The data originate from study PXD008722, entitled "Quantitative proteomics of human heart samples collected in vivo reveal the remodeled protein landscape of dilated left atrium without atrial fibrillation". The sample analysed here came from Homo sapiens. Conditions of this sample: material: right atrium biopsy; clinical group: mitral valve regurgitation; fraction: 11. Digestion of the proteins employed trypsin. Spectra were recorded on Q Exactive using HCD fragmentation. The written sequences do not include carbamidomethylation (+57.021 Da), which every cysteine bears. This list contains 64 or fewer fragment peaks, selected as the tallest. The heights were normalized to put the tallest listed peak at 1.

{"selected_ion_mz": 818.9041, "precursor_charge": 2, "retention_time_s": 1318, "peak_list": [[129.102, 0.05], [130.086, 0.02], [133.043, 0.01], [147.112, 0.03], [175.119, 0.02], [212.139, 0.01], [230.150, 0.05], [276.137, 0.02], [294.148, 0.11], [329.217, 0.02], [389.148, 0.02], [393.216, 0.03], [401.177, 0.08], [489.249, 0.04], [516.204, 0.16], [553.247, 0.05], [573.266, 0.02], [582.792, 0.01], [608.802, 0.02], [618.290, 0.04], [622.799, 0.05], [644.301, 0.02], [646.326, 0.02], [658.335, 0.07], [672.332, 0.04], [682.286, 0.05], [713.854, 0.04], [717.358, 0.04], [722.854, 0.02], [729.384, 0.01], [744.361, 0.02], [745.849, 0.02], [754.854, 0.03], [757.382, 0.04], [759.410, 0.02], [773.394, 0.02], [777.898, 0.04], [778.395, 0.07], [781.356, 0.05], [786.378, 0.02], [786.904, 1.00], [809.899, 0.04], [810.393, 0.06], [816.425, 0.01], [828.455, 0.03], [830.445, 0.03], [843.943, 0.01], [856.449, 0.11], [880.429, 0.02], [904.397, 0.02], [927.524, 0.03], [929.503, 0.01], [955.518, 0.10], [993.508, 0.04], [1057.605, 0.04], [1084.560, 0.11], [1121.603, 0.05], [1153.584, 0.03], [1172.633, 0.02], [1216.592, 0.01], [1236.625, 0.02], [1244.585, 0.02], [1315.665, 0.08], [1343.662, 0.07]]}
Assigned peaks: 147.112 is y1, 294.148 is y2, 393.216 is y3, 553.247 is y4, 682.286 is y5, 781.356 is y6, 880.429 is y7, 993.508 is y8, 1121.603 is y9, 1236.625 is y10, 401.177 is b3, 516.204 is b4, 644.301 is b5, 757.382 is b6, 856.449 is b7, 955.518 is b8, 1084.560 is b9, 1244.585 is b10, 622.799 is b10^2, 1343.662 is b11, 672.332 is b11^2, 745.849 is b12^2, 129.102 is y1-18, 130.086 is y1-17, 230.150 is y2-64, 276.137 is y2-18, 329.217 is y3-64, 489.249 is y4-64, 618.290 is y5-64, 717.358 is y6-64, 816.425 is y7-64, 929.503 is y8-64, 1057.605 is y9-64, 1172.633 is y10-64, 729.384 is a6, 828.455 is a7, 927.524 is a8, 1216.592 is a10, 1315.665 is a11, 786.904 is p-64^2, 809.899 is p-18^2, 810.393 is p-17^2, 389.148 is internal VEC, 133.043 is imm. C(cam)
What it could be:
  REDDKLVVECVM[Oxidation]K [almost certain]
Mods: oxidation on M12; Explained intensity: 85%; From protein: Fatty acid-binding protein, adipocyte (FABP4, P15090); Residues: 109-121; Protein's organism: Homo sapiens; Order taken from the database: R1-D3